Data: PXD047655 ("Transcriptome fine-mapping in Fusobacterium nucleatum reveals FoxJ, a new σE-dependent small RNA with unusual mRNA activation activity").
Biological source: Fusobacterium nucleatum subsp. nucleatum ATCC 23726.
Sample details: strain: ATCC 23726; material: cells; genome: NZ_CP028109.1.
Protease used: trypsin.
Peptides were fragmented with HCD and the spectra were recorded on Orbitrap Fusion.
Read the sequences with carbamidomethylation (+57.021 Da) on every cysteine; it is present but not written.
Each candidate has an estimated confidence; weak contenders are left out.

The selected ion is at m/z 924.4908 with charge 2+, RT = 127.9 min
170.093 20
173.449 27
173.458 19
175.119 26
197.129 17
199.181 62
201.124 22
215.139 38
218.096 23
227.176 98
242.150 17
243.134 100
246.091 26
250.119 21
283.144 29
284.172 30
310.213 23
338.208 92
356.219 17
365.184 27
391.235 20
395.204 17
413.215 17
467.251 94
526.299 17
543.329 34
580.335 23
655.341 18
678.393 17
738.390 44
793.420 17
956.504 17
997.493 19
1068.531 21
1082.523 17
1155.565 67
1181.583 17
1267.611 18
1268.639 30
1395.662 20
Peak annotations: 284.172 -> y2; 413.215 -> y3; 526.299 -> y4; 655.341 -> y5; 997.493 -> y8; 1068.531 -> y9; 1155.565 -> y10; 1268.639 -> y11; 338.208 -> b3; 467.251 -> b4; 580.335 -> b5; 395.204 -> y3-H2O; 197.129 -> a2; 310.213 -> a3; 356.219 -> int ILE
Possible sequences: {"(pyro)-QILELLSANDIEIEHK": "very high"}
Modified residues: cyclisation to pyroglutamate on the N-terminus | Explained intensity: 39% | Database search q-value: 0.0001 | From protein: CBS domain protein (HMPREF0397_1783, D5REZ8) | Location: 147-162 | Observed mass: 1846.967 Da | Residues the ladder does not order: Q1-L3, N9-I11, H15-K16